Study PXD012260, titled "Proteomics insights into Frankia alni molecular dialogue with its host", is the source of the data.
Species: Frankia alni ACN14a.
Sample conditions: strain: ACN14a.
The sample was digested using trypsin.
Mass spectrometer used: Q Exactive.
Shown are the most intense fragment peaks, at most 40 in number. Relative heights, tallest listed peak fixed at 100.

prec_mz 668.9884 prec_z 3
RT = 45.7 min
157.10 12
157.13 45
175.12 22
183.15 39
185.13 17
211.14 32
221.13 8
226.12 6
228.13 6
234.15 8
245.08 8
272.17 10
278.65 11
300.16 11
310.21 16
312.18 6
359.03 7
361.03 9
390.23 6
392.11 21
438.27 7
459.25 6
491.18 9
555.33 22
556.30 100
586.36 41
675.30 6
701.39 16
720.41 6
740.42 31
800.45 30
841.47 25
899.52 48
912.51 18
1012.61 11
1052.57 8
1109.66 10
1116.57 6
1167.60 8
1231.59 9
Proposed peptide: ALDEM[+15.9949]VVDGM[+15.9949]ATALPFHR
Confidence in the match: firm
Modifications: oxidation on M5 and oxidation on M10 | Formula: C86H137N23O28S2 | Calculated monoisotopic mass: 2003.9445 Da | Intensity explained: 61% | Backbone bonds with an ion: 12 of 17 | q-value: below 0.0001 | Source protein: biotin carboxylase (accC, Q0RRE8) | Residues: 403-420
Fragment assignments: 157.13 a2, 175.12 y1, 183.15 internal LP-CO, 185.13 b2, 211.14 internal LP, 245.08 internal DE, 278.65 y4^2, 300.16 b3, 312.18 y2, 392.11 internal DEM[+15.9949], 459.25 y3, 491.18 internal DEM[+15.9949]V, 556.30 y4, 675.30 b6, 740.42 y6, 841.47 y7, 912.51 y8, 1052.57 y10-CH4SO, 1116.57 y10, 1167.60 y11-CH4SO, 1231.59 y11